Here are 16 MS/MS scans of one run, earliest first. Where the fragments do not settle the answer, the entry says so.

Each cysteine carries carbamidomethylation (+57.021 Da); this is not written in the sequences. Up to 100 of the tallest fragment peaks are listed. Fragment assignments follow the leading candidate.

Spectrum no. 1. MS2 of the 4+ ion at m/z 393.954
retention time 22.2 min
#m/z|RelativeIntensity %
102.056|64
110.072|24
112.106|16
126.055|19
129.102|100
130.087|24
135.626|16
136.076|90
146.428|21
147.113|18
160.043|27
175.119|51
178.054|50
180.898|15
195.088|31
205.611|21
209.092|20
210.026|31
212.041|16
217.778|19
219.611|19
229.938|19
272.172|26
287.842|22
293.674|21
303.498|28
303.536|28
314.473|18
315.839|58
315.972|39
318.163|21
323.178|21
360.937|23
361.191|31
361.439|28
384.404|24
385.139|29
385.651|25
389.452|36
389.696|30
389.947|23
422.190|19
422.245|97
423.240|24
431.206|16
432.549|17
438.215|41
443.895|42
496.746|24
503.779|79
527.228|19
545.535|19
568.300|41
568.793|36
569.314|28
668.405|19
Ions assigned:
mz,ion
175.119,y1+ +R
272.172,y2+ +P
293.674,y5++ +TGR
422.245,y8++ +GTV
503.779,y9++ +Y
568.300,y10++ +E
443.895,y12+++ +GH
438.215,b4+
219.611,b4++
569.314,y5-NH3+
389.452,p-H2O++++
389.696,p-NH3++++
102.056,imm E
110.072,imm H
136.076,imm Y
389.947,p-NH3++++ iso1
Assignment: DKGHEYGTVTGRPR (prob. 0.95)
Modified residues: none
Backbone bonds with an ion: 7 of 13
Order not fixed by the main ion series: D1-K2, G3-H4, G7-V9, T10-R12

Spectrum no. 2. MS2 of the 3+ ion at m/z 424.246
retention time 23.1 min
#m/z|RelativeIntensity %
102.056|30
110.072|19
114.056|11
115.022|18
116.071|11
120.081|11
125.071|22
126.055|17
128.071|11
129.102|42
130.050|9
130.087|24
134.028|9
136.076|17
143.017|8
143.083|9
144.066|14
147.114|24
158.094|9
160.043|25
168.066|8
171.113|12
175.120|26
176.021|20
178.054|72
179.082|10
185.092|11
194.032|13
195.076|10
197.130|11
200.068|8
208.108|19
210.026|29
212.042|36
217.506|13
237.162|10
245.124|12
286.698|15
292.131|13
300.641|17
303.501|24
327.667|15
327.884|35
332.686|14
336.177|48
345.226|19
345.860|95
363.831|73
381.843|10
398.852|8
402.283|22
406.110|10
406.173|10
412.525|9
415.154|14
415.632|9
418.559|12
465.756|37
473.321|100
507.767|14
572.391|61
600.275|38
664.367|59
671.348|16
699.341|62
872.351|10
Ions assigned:
mz,ion
147.114,y1+ +K
402.283,y3+ +VR
473.321,y4+ +A
237.162,y4++
572.391,y5+ +V
286.698,y5++
600.275,b5+
300.641,b5++
699.341,b6+ +V
129.102,y1-H2O+
130.087,y1-NH3+
292.131,b5-NH3++
671.348,a6+
102.056,imm E
Assignment: ADREQVVAVRK (prob. 0.80) or other (prob. 0.20)

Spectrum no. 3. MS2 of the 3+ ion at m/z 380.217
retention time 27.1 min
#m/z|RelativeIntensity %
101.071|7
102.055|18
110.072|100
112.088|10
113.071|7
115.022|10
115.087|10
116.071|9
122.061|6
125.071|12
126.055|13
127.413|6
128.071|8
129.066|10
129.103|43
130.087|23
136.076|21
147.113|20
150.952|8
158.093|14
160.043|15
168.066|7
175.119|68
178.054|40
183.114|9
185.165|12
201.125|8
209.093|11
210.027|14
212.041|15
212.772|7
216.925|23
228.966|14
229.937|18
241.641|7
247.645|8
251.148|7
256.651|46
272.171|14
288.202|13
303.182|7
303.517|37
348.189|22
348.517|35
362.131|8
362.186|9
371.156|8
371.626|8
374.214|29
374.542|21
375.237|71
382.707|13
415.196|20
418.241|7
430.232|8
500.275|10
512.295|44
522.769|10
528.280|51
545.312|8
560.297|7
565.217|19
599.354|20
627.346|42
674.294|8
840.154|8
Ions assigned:
mz,ion
175.119,y1+ +R
288.202,y2+ +L
375.237,y3+ +S
512.295,y4+ +H
256.651,y4++
415.196,b3+ +ERE
528.280,b4+ +I
627.346,b5+ +V
382.707,b6++ +H
158.093,y1-NH3+
247.645,y4-H2O++
418.241,y7-H2O++
102.055,a1+
599.354,a5+
374.214,p-H2O+++
374.542,p-NH3+++
183.114,int(SL-H2O)
201.125,int(SL)
110.072,imm H
112.088,imm R-NH3
Assignment: EREIVHSLR (prob. 0.90)
Modified residues: none
Backbone bonds with an ion: 6 of 8
Order not fixed by the main ion series: E1-E3

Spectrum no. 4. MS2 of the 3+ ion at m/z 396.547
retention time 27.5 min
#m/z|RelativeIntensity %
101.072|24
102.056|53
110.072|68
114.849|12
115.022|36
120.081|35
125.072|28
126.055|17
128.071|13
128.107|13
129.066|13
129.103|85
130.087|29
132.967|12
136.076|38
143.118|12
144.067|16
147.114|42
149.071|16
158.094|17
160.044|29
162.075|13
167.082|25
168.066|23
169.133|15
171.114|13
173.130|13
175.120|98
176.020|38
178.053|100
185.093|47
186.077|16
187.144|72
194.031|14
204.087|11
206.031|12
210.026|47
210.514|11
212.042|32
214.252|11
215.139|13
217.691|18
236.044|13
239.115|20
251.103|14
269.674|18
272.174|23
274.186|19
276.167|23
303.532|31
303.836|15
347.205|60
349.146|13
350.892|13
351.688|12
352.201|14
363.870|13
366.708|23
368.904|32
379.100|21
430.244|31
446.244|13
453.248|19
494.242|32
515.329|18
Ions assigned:
mz,ion
175.120,y1+ +R
276.167,y2+ +T
347.205,y3+ +A
494.242,y4+ +M[Oxidation]
215.139,b2+ +TI
352.201,b3+ +H
453.248,b4+ +T
158.094,y1-NH3+
430.244,y4-CH4SO+
187.144,a2+
101.072,imm Q
110.072,imm H
Assignment: TIHTLQM[Oxidation]ATR (prob. 0.90)
Modified residues: oxidation on M7
Backbone bonds with an ion: 7 of 9
Order not fixed by the main ion series: T1-I2, L5-Q6

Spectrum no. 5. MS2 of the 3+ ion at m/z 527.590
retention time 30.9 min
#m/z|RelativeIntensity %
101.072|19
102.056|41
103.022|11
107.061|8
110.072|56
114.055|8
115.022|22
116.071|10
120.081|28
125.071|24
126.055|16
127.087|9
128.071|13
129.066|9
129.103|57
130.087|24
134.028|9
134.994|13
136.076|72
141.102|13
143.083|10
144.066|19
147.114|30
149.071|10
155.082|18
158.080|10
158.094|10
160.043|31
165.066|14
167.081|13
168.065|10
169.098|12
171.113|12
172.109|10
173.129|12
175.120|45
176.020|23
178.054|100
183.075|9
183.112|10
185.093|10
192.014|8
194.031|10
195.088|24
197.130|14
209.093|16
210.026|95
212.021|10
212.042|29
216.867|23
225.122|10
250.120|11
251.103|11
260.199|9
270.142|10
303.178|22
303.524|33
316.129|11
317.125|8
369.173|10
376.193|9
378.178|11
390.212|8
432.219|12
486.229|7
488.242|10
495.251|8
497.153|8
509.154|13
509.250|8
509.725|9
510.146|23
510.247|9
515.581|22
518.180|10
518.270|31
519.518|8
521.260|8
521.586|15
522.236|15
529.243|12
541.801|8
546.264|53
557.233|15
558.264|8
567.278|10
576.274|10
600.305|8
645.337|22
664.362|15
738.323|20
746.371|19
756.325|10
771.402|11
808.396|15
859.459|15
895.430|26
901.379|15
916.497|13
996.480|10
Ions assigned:
mz,ion
175.120,y1+ +R
303.178,y2+ +Q
432.219,y3+ +E
546.264,y4+ +N
645.337,y5+ +V
808.396,y6+ +Y
895.430,y7+ +S
996.480,y8+ +T
567.278,y9++ +H
158.094,y1-NH3+
529.243,y4-NH3+
558.264,y9-H2O++
183.075,b2-NH3+
756.325,b7-NH3+
378.178,b7-H2O++
509.250,b9-H2O++
101.072,a1+
172.109,a2+
521.586,p-H2O+++
102.056,imm E
110.072,imm H
120.081,imm F
136.076,imm Y
Assignment: QAFTHTSYVNEQR (prob. 0.99)
Modified residues: none
Backbone bonds with an ion: 9 of 12
Order not fixed by the main ion series: Q1-T4

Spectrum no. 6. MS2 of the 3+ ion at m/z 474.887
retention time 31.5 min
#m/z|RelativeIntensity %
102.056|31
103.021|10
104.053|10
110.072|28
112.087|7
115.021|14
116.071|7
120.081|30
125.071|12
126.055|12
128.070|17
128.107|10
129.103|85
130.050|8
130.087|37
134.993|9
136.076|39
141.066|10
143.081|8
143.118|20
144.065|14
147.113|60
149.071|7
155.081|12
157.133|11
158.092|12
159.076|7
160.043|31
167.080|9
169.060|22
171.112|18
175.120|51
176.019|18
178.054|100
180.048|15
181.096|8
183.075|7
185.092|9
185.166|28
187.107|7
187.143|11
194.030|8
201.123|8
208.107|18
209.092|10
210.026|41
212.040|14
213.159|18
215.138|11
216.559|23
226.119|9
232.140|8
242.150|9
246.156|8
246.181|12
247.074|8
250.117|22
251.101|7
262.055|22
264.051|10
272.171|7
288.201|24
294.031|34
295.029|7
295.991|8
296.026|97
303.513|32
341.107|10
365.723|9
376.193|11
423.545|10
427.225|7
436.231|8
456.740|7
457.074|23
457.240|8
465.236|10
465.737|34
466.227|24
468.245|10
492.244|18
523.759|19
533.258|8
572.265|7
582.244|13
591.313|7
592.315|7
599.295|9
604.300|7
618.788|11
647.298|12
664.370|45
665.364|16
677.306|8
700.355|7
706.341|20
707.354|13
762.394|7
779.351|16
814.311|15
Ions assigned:
mz,ion
147.113,y1+ +K
246.181,y2+ +V
492.244,y4+ +DM
591.313,y5+ +V
706.341,y6+ +D
468.245,y8++ +TK
618.788,y11++ +GDE
647.298,y12++ +G
129.103,y1-H2O+
130.087,y1-NH3+
523.759,y9-H2O++
169.060,b2-H2O+
341.107,b4-H2O+
814.311,b8-H2O+
102.056,a1+
159.076,a2+
104.053,imm M
Assignment: EGGDETKDVDMVK (prob. 0.99)
Modified residues: none
Backbone bonds with an ion: 8 of 12
Order not fixed by the main ion series: G3-E5, T6-K7, D10-M11

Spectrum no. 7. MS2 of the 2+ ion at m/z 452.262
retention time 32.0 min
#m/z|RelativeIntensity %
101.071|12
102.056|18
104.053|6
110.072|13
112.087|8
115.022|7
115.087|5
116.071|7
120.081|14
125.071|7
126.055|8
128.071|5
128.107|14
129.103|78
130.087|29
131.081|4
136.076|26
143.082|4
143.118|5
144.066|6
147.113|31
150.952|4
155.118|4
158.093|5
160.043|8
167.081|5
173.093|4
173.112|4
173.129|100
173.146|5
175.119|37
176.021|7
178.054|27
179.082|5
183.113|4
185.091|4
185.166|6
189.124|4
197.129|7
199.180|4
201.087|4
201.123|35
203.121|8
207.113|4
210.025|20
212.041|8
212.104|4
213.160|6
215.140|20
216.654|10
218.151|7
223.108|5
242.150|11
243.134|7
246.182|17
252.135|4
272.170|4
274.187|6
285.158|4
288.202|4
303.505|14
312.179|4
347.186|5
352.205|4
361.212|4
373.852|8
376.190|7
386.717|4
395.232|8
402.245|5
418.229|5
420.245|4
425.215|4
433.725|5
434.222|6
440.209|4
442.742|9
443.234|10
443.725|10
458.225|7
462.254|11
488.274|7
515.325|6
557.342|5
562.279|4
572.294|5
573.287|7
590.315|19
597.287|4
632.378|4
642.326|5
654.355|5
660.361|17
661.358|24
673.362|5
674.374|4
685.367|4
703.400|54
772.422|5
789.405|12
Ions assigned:
mz,ion
147.113,y1+ +K
246.182,y2+ +V
361.212,y3+ +D
462.254,y4+ +T
590.315,y5+ +Q
703.400,y6+ +I
352.205,y6++
201.123,b2+ +TV
129.103,y1-H2O+
130.087,y1-NH3+
573.287,y5-NH3+
183.113,b2-H2O+
173.129,a2+
458.225,int(IQTD)
101.071,imm Q
Assignment: TVIQTDVK (prob. 0.95)
Modified residues: none
Backbone bonds with an ion: 6 of 7
Order not fixed by the main ion series: T1-V2

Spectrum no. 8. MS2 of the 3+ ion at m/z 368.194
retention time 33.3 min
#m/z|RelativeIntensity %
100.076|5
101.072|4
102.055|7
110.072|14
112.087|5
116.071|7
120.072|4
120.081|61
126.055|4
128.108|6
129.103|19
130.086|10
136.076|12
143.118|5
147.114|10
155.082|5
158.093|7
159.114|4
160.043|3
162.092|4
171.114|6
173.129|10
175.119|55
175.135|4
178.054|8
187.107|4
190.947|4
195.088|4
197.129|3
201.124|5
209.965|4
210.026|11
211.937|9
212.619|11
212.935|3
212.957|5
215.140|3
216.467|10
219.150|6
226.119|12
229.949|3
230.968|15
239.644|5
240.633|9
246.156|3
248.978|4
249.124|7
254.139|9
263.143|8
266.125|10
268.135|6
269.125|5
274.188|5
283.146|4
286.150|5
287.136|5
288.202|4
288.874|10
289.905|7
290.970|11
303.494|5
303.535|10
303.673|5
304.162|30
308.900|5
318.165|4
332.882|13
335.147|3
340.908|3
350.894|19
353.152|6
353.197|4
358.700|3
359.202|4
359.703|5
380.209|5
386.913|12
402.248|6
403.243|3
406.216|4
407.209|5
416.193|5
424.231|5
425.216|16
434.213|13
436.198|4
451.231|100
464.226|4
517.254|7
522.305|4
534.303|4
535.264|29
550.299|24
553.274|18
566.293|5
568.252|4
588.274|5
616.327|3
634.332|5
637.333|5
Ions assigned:
mz,ion
175.119,y1+ +R
304.162,y2+ +E
451.231,y3+ +F
226.119,y3++
550.299,y4+ +V
266.125,b3+ +AGH
553.274,b6+ +SVT
158.093,y1-NH3+
286.150,y2-H2O+
287.136,y2-NH3+
335.147,b4-H2O+
434.213,b5-H2O+
535.264,b6-H2O+
268.135,b6-H2O++
634.332,b7-H2O+
101.072,a2+
159.114,int(SV-CO)
173.129,int(VT-CO)
187.107,int(SV)
195.088,int(GH)
201.124,int(VT)
425.216,int(HSVT)
102.055,imm E
110.072,imm H
112.087,imm R-NH3
120.081,imm F
Assignment: AGHSVTVFER (prob. 0.95)
Modified residues: none
Backbone bonds with an ion: 5 of 9
Order not fixed by the main ion series: A1-H3, S4-T6

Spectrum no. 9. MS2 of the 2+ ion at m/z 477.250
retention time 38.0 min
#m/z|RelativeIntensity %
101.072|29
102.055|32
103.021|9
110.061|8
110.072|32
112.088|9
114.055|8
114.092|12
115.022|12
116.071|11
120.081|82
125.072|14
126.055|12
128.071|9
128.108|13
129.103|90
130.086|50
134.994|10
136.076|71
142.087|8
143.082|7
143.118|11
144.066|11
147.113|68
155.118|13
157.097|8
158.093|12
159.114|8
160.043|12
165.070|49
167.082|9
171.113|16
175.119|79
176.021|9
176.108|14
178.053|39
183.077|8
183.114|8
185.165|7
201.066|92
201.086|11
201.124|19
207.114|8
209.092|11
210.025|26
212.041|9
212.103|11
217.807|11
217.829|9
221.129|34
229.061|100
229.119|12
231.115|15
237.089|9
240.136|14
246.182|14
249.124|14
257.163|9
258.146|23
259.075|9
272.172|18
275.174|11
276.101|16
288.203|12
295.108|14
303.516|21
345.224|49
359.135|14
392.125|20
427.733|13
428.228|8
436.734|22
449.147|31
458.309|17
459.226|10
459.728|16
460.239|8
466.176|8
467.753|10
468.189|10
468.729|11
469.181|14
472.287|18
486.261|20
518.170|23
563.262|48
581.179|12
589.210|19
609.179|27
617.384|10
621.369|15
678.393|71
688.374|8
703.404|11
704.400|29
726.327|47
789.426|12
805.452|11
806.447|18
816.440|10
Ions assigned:
mz,ion
175.119,y1+ +R
288.203,y2+ +I
345.224,y3+ +G
458.309,y4+ +I
621.369,y5+ +Y
678.393,y6+ +G
806.447,y7+ +Q
276.101,b2+ +M[Oxidation]Q
158.093,y1-NH3+
789.426,y7-NH3+
212.103,b2-CH4SO+
259.075,b2-NH3+
468.729,p-NH3++
101.072,imm Q
112.088,imm R-NH3
136.076,imm Y
Assignment: M[Oxidation]QGYIGIR (prob. 0.99)
Modified residues: oxidation on M1
Backbone bonds with an ion: 7 of 7
Order not fixed by the main ion series: none

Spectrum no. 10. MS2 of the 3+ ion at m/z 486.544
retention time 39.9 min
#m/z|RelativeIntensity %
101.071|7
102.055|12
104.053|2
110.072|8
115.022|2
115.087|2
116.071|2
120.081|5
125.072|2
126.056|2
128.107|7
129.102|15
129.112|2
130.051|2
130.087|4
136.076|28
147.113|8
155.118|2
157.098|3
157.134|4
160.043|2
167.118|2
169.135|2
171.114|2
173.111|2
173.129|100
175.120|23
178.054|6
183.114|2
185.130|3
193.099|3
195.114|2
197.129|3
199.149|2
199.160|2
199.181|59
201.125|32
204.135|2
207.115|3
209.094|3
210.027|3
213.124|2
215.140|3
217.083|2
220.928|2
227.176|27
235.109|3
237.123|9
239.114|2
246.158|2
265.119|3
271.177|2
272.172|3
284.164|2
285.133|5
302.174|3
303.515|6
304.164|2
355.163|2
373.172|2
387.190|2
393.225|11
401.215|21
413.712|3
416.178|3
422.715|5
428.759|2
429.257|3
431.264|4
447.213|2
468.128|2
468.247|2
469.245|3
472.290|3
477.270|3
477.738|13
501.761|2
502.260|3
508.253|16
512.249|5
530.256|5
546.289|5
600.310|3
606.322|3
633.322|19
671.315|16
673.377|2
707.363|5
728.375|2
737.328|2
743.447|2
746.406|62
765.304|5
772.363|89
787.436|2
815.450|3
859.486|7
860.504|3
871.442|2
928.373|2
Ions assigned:
mz,ion
175.120,y1+ +R
304.164,y2+ +E
401.215,y3+ +P
530.256,y4+ +E
285.133,b2+ +FH
416.178,b3+ +M
765.304,b6+ +YEG
928.373,b7+ +Y
512.249,y4-H2O+
102.055,imm E
104.053,imm M
110.072,imm H
120.081,imm F
129.112,imm R
136.076,imm Y
Assignment: FHMYEGYEPER (prob. 0.85) or other (prob. 0.15)
Modified residues: none
Backbone bonds with an ion: 7 of 10
Order not fixed by the main ion series: F1-H2, Y4-G6

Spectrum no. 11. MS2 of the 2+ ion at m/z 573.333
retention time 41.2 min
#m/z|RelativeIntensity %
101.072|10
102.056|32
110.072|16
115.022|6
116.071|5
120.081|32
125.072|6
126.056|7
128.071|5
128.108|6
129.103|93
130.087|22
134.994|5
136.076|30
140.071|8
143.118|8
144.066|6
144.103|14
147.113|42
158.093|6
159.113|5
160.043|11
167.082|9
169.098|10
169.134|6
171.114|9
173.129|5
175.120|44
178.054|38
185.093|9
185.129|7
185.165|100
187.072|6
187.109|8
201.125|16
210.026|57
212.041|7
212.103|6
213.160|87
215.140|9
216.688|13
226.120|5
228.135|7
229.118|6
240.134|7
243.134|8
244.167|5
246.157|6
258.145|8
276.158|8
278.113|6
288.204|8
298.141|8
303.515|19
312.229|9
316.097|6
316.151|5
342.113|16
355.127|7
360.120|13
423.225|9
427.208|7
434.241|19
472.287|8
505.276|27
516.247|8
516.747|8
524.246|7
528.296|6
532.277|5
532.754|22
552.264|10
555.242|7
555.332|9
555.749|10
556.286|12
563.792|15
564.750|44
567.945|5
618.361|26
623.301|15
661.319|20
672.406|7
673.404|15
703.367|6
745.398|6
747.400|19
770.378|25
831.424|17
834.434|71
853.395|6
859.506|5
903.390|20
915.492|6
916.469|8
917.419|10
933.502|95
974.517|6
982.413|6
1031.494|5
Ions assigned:
mz,ion
175.120,y1+ +R
434.241,y4+ +GTT
505.276,y5+ +A
618.361,y6+ +I
747.400,y7+ +E
834.434,y8+ +S
933.502,y9+ +V
213.160,b2+ +VI
312.229,b3+ +V
158.093,y1-NH3+
915.492,y9-H2O+
916.469,y9-NH3+
185.165,a2+
298.141,int(VSE-H2O)
316.151,int(VSE)
102.056,imm E
Assignment: VIVSEIAGTTR (prob. 0.98)
Modified residues: none
Backbone bonds with an ion: 7 of 10
Order not fixed by the main ion series: V1-I2, G8-T10

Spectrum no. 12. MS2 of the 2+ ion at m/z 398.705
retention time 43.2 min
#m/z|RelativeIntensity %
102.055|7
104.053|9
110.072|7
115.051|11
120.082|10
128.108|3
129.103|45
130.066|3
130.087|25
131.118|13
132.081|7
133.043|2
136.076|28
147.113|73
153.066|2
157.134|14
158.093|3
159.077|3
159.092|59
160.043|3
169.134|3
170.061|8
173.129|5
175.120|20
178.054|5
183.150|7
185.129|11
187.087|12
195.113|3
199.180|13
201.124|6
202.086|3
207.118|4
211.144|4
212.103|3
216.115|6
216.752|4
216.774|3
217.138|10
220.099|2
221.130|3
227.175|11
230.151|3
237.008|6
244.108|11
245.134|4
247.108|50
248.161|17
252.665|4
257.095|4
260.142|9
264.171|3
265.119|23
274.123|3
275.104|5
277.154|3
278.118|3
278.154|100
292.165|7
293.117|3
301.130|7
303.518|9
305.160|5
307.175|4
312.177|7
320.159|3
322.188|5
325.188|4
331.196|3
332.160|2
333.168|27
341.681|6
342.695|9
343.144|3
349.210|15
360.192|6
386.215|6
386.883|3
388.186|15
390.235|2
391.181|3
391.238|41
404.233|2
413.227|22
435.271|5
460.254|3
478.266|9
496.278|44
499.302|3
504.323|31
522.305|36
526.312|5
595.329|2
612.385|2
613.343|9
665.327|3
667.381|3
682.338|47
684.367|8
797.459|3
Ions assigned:
mz,ion
147.113,y1+ +K
248.161,y2+ +T
349.210,y3+ +T
496.278,y4+ +F
341.681,y5++ +W
115.051,b2+ +GG
301.130,b3+ +W
129.103,y1-H2O+
130.087,y1-NH3+
230.151,y2-H2O+
331.196,y3-H2O+
478.266,y4-H2O+
665.327,y5-NH3+
333.168,y5-NH3++
120.082,imm F
159.092,imm W
Assignment: GGWFTTK (prob. 0.65) or other (prob. 0.35)

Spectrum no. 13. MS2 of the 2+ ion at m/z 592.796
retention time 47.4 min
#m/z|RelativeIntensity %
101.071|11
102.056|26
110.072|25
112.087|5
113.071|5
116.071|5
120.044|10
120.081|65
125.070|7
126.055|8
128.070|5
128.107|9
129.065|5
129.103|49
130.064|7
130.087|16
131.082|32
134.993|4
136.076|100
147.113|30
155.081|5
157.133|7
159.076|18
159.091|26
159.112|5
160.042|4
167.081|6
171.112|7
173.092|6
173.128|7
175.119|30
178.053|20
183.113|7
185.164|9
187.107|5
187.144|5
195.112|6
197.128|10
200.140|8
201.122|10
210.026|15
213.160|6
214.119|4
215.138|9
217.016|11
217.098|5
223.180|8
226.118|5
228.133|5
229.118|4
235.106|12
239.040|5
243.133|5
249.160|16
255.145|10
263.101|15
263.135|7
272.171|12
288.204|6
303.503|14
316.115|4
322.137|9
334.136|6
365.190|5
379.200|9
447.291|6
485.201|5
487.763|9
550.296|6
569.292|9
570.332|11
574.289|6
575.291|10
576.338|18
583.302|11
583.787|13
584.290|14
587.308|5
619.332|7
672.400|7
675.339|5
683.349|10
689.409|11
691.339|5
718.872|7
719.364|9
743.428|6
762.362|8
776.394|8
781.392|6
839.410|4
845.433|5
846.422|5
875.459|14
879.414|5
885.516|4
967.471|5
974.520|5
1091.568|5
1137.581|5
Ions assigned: none
Assignment: unknown

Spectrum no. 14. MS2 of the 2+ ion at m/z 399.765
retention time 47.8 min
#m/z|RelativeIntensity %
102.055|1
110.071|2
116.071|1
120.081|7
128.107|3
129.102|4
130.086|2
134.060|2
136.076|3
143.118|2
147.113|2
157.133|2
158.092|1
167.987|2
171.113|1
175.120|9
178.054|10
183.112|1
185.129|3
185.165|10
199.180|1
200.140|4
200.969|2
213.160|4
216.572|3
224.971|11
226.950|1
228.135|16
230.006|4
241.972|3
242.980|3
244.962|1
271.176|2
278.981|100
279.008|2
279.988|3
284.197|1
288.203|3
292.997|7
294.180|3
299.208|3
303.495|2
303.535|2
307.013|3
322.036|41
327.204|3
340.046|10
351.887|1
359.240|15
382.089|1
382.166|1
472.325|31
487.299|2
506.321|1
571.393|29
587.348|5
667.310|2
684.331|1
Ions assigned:
mz,ion
175.120,y1+ +R
288.203,y2+ +I
359.240,y3+ +A
472.325,y4+ +I
571.393,y5+ +V
228.135,b3+ +GGI
327.204,b4+ +V
158.092,y1-NH3+
271.176,y2-NH3+
200.140,a3+
299.208,a4+
284.197,int(VIA)
Assignment: GGIVIAIR (prob. 0.85) or other (prob. 0.15)
Modified residues: none
Backbone bonds with an ion: 5 of 7
Order not fixed by the main ion series: G1-I3

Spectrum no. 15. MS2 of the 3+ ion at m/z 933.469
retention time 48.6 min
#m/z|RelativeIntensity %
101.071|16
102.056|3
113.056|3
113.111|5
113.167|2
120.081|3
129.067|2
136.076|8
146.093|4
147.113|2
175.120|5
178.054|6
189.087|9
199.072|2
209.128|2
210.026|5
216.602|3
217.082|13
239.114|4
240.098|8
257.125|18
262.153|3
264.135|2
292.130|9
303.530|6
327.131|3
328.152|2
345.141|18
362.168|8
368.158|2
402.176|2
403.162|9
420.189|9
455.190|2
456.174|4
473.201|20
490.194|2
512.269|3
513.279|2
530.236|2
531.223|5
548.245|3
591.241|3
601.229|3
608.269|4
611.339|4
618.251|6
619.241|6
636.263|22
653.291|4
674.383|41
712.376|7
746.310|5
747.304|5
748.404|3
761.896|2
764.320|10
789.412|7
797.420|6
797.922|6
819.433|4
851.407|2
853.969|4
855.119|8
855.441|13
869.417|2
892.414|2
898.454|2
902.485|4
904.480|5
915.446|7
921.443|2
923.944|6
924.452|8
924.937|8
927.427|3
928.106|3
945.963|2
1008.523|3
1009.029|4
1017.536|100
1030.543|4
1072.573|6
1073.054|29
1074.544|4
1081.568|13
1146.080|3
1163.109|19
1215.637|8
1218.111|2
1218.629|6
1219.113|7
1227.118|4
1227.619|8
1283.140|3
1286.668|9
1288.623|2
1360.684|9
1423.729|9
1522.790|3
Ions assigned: none
Assignment: no peptide assigned

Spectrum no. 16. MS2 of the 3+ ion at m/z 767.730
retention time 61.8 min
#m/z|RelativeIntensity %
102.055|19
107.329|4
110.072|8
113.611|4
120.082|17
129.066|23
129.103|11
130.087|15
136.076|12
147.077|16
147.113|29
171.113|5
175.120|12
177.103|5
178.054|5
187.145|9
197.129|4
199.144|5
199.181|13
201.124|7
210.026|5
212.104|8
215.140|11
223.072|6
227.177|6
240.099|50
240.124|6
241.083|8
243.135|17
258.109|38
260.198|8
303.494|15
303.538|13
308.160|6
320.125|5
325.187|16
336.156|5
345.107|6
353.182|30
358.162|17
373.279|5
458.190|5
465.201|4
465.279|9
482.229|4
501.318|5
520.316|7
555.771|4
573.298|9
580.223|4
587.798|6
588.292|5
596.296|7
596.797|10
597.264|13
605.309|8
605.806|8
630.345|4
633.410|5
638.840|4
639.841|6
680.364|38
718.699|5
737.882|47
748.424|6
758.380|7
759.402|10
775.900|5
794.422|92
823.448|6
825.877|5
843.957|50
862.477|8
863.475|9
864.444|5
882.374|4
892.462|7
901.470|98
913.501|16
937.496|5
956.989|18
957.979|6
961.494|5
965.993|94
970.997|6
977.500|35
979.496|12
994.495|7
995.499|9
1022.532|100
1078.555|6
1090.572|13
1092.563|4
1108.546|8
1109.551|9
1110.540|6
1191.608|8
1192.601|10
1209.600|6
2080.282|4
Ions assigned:
mz,ion
175.120,y1+ +R
501.318,y4+ +NVL
759.402,y6+ +EE
573.298,y9++ +TER
680.364,y11++ +TL
737.882,y12++ +D
794.422,y13++ +L
843.957,y14++ +V
901.470,y15++ +D
965.993,y16++ +E
1022.532,y17++ +L
258.109,b2+ +EQ
892.462,y15-H2O++
956.989,y16-H2O++
240.099,b2-H2O+
241.083,b2-NH3+
353.182,b3-H2O+
482.229,b4-H2O+
102.055,a1+
187.145,int(TL-CO)
197.129,int(TL-H2O)
215.140,int(TL)
243.135,int(LE)
358.162,int(LED)
Assignment: EQLEDVLDTLTEREENVLR (prob. 0.99)
Modified residues: none
Backbone bonds with an ion: 11 of 18
Order not fixed by the main ion series: E1-Q2, T9-L10, T11-R13, N16-L18
Another precursor seems to contribute: IITHPNFNGNTLDNDIM[Oxidation]LIK [z=3] - y1+ 147.113, b2+ 227.177, y2+ 260.198, y3+ 373.279, y4+ 520.316, y6+ 748.424, b7+ 823.448, y7+ 862.477, b8+ 937.496, y8+ 977.500, b11+ 1209.600

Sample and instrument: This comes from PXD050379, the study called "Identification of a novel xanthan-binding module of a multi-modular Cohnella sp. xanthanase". Organism of origin: Cohnella sp. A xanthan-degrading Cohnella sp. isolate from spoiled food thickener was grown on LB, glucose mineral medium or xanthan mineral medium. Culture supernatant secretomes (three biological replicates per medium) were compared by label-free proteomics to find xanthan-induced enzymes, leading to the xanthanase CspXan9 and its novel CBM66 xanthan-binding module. Conditions of this sample: strain: 56 VKM B-36720; genome: JAZDQE000000000; material: culture supernatant (secretome); extract: in-gel tryptic digest. Protease for the digest: trypsin. The measurements used Q Exactive HF as the mass spectrometer and HCD for fragmentation.